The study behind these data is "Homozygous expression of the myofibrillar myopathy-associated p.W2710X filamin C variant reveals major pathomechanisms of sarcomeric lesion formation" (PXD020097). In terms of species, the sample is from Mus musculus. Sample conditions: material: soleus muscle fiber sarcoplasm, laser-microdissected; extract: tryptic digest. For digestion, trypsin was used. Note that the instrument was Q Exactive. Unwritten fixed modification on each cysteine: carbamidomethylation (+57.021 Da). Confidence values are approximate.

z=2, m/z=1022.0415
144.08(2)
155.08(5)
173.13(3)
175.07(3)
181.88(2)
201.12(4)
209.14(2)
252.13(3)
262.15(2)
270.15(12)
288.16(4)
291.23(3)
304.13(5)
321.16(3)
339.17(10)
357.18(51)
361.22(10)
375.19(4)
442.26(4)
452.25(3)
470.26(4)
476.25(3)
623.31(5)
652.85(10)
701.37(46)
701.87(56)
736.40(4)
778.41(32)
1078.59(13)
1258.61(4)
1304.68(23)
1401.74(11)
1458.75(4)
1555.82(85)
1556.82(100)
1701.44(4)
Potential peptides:
1. SSISIPGPPETLQIFDVSR	99%
PTMs: none
Formula: C91H147N23O30
Monoisotopic mass: 2042.0684 Da
Mass error: +0.0 ppm
Share of listed intensity explained: 92%
Protein: Titin (Ttn, A2ASS6)
Protein positions: 31716-31734
Taxon: Mus musculus
Observed mass: 2042.068 Da
Residues whose order the peaks leave open: P9-E10, T11-Q13, S18-R19
Interpreted peaks:
* 262.15 = y2
* 361.22 = y3
* 476.25 = y4
* 623.31 = y5
* 736.40 = y6
* 1078.59 = y9
* 1304.68 = y11
* 652.85 = y11++
* 1401.74 = y12
* 701.37 = y12++
* 1458.75 = y13
* 1555.82 = y14
* 778.41 = y14++
* 175.07 = b2
* 288.16 = b3
* 375.19 = b4
* 270.15 = b3-H2O
* 357.18 = b4-H2O
* 470.26 = b5-H2O
* 155.08 = int(PG)
* 173.13 = int(SI-CO)
* 201.12 = int(SI)
* 252.13 = int(PGP)
* 701.87 = y12++ iso1
* 1556.82 = y14 iso1